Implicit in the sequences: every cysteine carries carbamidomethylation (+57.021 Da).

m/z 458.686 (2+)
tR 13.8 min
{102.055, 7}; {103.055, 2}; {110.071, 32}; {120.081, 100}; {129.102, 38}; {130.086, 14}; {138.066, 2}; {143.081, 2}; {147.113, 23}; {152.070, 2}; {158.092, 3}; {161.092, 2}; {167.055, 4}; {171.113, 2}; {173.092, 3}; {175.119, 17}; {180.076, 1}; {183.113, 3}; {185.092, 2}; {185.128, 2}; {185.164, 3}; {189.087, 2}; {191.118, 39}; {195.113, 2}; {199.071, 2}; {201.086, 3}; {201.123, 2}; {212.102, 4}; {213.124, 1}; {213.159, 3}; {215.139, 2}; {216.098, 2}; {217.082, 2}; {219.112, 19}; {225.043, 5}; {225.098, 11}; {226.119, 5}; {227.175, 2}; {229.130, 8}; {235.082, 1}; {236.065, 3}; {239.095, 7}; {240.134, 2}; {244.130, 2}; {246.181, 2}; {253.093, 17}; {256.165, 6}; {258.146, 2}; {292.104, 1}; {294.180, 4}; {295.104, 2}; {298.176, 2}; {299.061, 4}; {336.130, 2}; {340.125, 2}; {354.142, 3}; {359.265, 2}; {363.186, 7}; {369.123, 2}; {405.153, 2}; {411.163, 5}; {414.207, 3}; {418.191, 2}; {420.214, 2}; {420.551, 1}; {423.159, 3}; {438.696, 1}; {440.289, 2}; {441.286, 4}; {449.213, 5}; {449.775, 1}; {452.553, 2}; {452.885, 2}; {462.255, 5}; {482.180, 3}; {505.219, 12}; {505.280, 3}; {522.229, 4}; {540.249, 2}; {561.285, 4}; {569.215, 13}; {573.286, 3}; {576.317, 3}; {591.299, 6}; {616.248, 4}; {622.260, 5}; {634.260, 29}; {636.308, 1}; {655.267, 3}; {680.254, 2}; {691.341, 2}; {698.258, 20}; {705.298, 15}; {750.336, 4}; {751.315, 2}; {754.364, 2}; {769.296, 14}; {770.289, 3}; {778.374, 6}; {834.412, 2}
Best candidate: FAESCM[Oxidation]R - very strong, 99%
PTMs: oxidation on M6
Elemental formula: C36H57N11O13S2
Matched intensity: 45%
Bond coverage: 5 of 6
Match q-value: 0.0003
Measured neutral mass: 915.357 Da
Order not shown by the fragments: C5-M6
Peak annotations:
175.119  y1
482.180  y3
569.215  y4
698.258  y5
769.296  y6
219.112  b2
158.092  y1-NH3
505.219  y4-CH4SO
634.260  y5-CH4SO
680.254  y5-H2O
705.298  y6-CH4SO
191.118  a2
102.055  immonium E
120.081  immonium F

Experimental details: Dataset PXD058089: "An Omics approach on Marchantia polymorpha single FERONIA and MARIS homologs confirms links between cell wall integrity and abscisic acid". Biological source: Marchantia polymorpha. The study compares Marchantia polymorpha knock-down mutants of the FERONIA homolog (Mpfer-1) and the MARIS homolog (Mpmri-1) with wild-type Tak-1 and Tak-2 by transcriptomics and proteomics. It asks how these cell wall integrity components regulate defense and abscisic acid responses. Sample details: run type: fraction series; material: thallus with rhizoids; pooled conditions: Tak-1, Tak-2, Mpfer-1, Mpmri-1; extract: strong cation exchange fractionation; fraction: SCX fraction 7. Protein cleavage by trypsin. Spectra were acquired by HCD fragmentation; the instrument was Q Exactive Plus.